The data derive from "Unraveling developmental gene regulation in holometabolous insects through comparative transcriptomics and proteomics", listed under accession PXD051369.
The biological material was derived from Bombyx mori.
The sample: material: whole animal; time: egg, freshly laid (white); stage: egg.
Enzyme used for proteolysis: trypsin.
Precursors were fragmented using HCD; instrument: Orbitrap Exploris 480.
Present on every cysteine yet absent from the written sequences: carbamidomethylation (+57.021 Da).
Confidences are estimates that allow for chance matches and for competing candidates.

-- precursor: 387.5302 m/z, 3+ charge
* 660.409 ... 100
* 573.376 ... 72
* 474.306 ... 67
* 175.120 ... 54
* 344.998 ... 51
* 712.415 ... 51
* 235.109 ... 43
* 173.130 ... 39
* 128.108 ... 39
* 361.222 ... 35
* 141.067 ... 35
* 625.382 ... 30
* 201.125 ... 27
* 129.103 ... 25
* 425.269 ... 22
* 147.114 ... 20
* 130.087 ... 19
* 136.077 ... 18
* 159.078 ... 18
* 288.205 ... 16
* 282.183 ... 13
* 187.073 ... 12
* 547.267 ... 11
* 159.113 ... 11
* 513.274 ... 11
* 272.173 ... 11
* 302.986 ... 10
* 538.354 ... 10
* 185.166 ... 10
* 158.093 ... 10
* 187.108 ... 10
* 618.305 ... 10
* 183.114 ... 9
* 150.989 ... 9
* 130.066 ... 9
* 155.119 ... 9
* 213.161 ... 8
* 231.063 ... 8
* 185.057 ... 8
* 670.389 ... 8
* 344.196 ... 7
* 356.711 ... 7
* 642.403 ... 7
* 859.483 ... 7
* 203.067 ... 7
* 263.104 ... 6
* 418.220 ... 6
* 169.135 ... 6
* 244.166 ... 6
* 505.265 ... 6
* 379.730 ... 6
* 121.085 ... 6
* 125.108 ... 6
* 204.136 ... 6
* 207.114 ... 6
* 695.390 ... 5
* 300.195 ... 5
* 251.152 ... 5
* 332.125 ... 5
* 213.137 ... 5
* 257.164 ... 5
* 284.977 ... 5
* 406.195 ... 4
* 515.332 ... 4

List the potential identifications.
ADDFSSLHLR, 0.99

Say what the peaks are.
175.12 y1 | 712.42 y6 | 625.38 y5 | 425.27 y3 | 159.08 a2 | 288.21 y2 | 187.07 b2 | 538.35 y4 | 158.09 y1-NH3 | 356.71 y6++ | 859.48 y7 | 695.39 y6-NH3 | 213.14 y3++

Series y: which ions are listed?
y1, y2, y3, y4, y5, y6 and y7.